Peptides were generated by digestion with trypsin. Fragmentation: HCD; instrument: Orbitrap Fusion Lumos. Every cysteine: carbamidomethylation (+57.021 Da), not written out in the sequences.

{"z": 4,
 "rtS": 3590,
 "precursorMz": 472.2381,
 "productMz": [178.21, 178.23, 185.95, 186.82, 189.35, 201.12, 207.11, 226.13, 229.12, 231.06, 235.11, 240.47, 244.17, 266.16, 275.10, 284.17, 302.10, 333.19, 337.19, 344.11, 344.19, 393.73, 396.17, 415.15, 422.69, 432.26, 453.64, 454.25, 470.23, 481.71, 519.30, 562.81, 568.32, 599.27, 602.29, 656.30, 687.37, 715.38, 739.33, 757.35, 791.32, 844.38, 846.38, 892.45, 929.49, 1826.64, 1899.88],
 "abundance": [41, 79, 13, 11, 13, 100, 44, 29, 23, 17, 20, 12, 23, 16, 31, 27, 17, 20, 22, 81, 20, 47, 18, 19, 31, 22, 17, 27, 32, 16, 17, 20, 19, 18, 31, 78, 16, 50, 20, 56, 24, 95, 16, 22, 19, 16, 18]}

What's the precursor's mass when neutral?
1884.923 Da, the result of (m/z minus 1.00728) times 4.

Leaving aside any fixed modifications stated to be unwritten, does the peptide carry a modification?
Yes, modified as follows: a diglycine remnant of ubiquitin on K3.

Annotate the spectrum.
284.17 [y2 +HK] | 470.23 [y4 +DA] | 599.27 [y5 +E] | 656.30 [y6 +G] | 757.35 [y7 +T] | 844.38 [y8 +S] | 422.69 [y8^2] | 568.32 [b4] | 715.38 [b5 +F] | 929.49 [b7 +VD] | 739.33 [y7-18] | 602.29 [internal PK(+114.04)DF]

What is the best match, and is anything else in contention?
LPK(+114.04)DFVDLSTGEDAHK
Assignment confidence: 0.99

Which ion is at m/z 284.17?
m/z 284.17 is y2: the last 2 residues (HK), charge 1+.